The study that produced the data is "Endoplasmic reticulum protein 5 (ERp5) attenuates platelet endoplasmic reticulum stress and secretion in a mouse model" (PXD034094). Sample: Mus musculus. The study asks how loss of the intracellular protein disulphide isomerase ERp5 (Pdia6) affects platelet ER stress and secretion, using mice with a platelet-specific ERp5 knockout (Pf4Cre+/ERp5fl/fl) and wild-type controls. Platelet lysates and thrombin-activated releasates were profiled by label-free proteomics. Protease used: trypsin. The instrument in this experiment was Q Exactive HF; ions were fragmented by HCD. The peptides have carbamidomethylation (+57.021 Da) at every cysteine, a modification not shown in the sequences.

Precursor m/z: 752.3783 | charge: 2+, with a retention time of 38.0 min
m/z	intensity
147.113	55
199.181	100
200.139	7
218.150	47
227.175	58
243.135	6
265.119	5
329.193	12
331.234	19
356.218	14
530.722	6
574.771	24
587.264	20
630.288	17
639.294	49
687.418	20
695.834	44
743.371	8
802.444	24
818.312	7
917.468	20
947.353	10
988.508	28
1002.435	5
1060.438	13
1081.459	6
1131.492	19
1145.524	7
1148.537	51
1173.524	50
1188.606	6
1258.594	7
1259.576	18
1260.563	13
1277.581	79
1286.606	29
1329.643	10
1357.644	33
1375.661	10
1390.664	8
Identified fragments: y1+ at 147.11, a2+ at 199.18, y2-H2O+ at 200.14, y2+ at 218.15, b2+ at 227.18, internal LE at 243.14, y3+ at 331.23, b3+ at 356.22, y10++ at 574.77, b10++ at 587.26, y11-H2O++ at 630.29, y11++ at 639.29, y6+ at 687.42, y12++ at 695.83, parent-H2O++ at 743.37, y7+ at 802.44, y8+ at 917.47, y9+ at 988.51, a10+ at 1145.52, y10+ at 1148.54, b10+ at 1173.52, y11-H2O+ at 1259.58, y11-NH3+ at 1260.56, y11+ at 1277.58, b11+ at 1286.61, a12+ at 1329.64, b12+ at 1357.64, y12+ at 1390.66
Interpretation: LLECADDRAELAK [near certain, 99%]
Molecular formula: C62H106N18O23S | Theoretical neutral mass: 1502.7399 Da | Mass error: +1.4 ppm | Explained intensity: 89% | Organism: Mus musculus | Precursor neutral mass: 1502.742 Da | Specificity: one end was not made by the enzyme | Order not shown by the fragments: R8-E10